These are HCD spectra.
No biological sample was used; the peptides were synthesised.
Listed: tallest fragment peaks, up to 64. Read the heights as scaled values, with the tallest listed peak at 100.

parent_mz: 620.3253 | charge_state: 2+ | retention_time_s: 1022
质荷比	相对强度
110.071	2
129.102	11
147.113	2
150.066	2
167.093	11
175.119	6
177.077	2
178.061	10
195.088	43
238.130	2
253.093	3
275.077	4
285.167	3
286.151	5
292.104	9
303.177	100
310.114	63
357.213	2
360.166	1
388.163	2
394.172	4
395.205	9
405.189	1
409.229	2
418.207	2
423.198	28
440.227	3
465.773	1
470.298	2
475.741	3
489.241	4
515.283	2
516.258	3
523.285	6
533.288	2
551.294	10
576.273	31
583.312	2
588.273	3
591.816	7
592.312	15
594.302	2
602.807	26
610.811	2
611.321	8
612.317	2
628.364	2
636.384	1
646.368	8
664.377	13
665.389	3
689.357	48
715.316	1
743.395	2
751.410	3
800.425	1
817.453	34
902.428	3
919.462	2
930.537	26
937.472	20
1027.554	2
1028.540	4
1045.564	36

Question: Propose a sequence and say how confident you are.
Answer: GHDLKISADQR
How sure: 99%

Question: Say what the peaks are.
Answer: imm(H) = 110.071 | a2 = 167.093 | y1 = 175.119 | b2-H2O = 177.077 | b2 = 195.088 | HD internal = 253.093 | y2-H2O = 285.167 | y2-NH3 = 286.151 | b3-H2O = 292.104 | y2 = 303.177 | b3 = 310.114 | DLK internal = 357.213 | a4 = 395.205 | b4-H2O = 405.189 | y7^2+ = 409.229 | y3 = 418.207 | b4 = 423.198 | y8^2+ = 465.773 | DLKI internal = 470.298 | y4 = 489.241 | y9^2+ = 523.285 | b5-H2O = 533.288 | b5 = 551.294 | y5 = 576.273 | y10^2+ = 591.816 | p-H2O^2+ = 611.321 | a6 = 636.384 | b6-H2O = 646.368 | b6 = 664.377 | y6 = 689.357 | b7 = 751.410 | y7-NH3 = 800.425 | y7 = 817.453 | b9-H2O = 919.462 | y8 = 930.537 | b9 = 937.472 | y9-H2O = 1027.554 | y9-NH3 = 1028.540 | y9 = 1045.564

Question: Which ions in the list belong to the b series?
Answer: b2, b3, b4, b5, b6, b7 and b9.

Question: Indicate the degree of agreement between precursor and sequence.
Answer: The theoretical m/z is 620.3257, which gives an error of -0.6 ppm.